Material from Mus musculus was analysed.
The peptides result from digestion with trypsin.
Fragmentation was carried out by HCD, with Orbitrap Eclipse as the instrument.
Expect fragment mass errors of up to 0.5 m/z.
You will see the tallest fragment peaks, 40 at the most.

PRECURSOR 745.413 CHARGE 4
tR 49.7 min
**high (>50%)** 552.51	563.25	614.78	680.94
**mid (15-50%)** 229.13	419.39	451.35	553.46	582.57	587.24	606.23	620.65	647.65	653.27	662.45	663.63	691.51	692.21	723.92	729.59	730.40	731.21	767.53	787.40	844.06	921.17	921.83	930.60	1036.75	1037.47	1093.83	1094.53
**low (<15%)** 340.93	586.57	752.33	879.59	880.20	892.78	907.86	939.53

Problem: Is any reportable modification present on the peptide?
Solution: Yes, the peptide has a TMTpro tag on the N-terminus and a TMTpro tag on K20.

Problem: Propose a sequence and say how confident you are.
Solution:
#1 (+304.21)-NYVEELNRHLNATVNNLQTK(+304.21) (0.99)

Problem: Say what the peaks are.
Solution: 340.93 y3++, 419.39 b1, 451.35 y1, 552.51 y2, 553.46 y2 13C, 563.25 b11+++, 582.57 b2, 620.65 b13+++, 680.94 y15+++, 691.51 b15+++, 723.92 y16+++, 729.59 b16+++, 730.40 b9++, 767.53 b17+++, 787.40 b10++, 844.06 b11++, 879.59 b12++, 921.17 b13-H2O++, 939.53 b5, 1036.75 b15++, 1093.83 b16++

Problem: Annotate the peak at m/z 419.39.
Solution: Peak m/z 419.39 -> b1: the first residue (N), charge 1+.

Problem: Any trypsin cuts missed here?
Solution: 1 altogether: after R8.

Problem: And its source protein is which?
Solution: Protein RUFY3 (Rufy3, Q9D394), residues 265 to 284.